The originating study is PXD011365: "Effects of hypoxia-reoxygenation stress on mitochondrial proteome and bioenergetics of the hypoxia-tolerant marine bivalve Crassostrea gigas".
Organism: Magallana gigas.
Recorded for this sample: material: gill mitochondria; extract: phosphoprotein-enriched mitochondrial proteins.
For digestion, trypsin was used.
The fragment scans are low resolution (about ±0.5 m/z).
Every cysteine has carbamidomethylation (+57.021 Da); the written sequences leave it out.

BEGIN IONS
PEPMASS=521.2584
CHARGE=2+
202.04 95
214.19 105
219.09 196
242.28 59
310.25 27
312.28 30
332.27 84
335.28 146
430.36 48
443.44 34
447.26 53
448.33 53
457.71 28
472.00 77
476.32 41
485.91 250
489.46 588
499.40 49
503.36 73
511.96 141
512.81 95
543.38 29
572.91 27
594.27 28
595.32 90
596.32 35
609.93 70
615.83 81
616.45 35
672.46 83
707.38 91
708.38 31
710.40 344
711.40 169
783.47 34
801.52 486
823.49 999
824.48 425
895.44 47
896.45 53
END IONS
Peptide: AM(ox)LDFIGMK
Match probability: 99%
Modifications: oxidation on M2; Molecular formula: C46H76N10O13S2; Precursor error: -1.2 ppm; Bonds covered: 7 of 8; Measured neutral mass: 1040.502 Da; Order not fixed by the main ion series: G7-M8
Assigned peaks: 335.28: y3 | 595.32: y5 | 710.40: y6 | 823.49: y7 | 485.91: y8++ | 219.09: b2 | 332.27: b3 | 447.26: b4 | 594.27: b5 | 707.38: b6 | 895.44: b8 | 596.32: y5 iso1 | 708.38: b6 iso1 | 711.40: y6 iso1 | 824.48: y7 iso1